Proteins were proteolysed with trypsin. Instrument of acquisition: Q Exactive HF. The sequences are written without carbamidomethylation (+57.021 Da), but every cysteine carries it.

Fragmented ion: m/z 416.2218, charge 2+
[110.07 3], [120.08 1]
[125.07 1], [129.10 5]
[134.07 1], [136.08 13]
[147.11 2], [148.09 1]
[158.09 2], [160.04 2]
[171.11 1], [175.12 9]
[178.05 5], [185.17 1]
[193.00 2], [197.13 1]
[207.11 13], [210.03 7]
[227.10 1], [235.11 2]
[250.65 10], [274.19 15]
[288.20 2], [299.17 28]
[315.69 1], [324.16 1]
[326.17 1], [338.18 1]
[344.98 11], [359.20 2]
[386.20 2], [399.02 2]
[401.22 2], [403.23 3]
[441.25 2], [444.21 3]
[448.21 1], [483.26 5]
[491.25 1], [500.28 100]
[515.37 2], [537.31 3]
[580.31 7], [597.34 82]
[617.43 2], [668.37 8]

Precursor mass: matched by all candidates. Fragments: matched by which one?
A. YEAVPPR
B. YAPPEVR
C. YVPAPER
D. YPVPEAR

B

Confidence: 99%
Marked peaks:
136.08 imm. Y
158.09 y1-NH3
175.12 y1
207.11 a2
227.10 PE internal
235.11 b2
250.65 y4²⁺
274.19 y2
299.17 y5²⁺
324.16 PPE internal
326.17 y6-NH3²⁺
386.20 y3-NH3
403.23 y3
483.26 y4-NH3
500.28 y4
580.31 y5-NH3
597.34 y5
668.37 y6